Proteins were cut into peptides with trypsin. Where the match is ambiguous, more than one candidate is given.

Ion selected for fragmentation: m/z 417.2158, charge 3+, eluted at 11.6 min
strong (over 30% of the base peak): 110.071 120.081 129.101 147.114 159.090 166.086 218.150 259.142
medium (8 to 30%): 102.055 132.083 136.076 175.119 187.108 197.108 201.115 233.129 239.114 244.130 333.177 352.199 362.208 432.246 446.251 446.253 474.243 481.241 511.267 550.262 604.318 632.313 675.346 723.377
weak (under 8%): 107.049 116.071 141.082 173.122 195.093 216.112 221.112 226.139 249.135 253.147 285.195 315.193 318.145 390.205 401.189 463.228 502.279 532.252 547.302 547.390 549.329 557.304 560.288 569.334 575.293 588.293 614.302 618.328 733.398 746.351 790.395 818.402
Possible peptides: {"GRPYTGWVDAK": 0.99}
PTMs: none; Monoisotopic mass: 1248.6251 Da; Intensity explained: 39%; Bond coverage: 7 of 10; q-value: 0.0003; Order taken from the database: G1-Y4
What each peak is: 147.114: y1 | 218.150: y2 | 333.177: y3 | 432.246: y4 | 618.328: y5 | 675.346: y6 | 474.243: b4 | 575.293: b5 | 632.313: b6 | 818.402: b7 | 129.101: y1-H2O | 588.293: y10-NH3^2 | 614.302: b6-H2O | 401.189: b7-NH3^2 | 446.251: a4 | 547.302: a5 | 604.318: a6 | 790.395: a7 | 136.076: immonium Y | 159.090: immonium W